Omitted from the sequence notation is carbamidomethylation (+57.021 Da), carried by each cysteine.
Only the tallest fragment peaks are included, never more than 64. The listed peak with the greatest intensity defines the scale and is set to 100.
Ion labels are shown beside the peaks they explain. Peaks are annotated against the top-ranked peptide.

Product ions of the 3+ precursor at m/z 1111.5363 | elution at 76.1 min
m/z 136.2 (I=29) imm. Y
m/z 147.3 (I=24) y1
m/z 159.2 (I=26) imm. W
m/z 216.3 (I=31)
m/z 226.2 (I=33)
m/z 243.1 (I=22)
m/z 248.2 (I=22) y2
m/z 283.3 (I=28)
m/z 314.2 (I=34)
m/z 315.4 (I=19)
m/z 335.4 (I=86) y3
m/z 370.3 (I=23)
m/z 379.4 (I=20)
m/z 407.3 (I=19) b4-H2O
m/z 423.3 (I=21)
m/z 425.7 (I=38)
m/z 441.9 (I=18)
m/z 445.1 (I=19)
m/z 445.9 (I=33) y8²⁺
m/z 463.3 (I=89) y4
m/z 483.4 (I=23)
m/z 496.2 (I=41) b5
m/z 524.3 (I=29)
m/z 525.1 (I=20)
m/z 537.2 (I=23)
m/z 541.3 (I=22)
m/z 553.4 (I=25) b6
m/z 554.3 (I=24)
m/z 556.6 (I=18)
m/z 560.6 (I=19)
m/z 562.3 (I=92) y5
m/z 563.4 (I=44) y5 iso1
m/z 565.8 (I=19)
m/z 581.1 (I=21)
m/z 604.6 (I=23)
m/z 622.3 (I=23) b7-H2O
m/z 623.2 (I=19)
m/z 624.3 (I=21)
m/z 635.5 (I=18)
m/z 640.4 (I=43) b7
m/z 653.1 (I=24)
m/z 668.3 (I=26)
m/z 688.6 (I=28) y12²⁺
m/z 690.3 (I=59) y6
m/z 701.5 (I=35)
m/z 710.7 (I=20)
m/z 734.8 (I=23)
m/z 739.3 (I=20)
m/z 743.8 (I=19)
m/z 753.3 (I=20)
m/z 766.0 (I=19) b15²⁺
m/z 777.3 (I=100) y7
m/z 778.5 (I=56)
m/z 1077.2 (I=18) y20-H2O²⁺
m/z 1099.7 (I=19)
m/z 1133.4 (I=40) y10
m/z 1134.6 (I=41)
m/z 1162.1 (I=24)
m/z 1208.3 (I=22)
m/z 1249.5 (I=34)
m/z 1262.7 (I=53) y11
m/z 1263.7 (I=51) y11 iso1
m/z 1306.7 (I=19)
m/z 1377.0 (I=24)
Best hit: EASHAGSWYTASGPQLNAQLEGWLSQVQSTK with an M+1 precursor (about even, 60%); else EASHAGSWYTASGPQLN(deam)AQLEGWLSQVQSTK (less likely, 10%); else EASHAGSWYTASGPQLNAQ(deam)LEGWLSQVQSTK (less likely, 5%); else EASHAGSWYTASGPQLNAQLEGWLSQ(deam)VQSTK (less likely, 5%)

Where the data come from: Organisms in this study: Homo sapiens and Mus musculus. Sample conditions: genotype: Abca4-/-Rdh8-/- double knockout; material: retina. Peptides were produced with trypsin as the protease. Spectra were recorded on Orbitrap Fusion Lumos using HCD fragmentation. Fragments were measured at unit resolution, so match them within 0.5 m/z.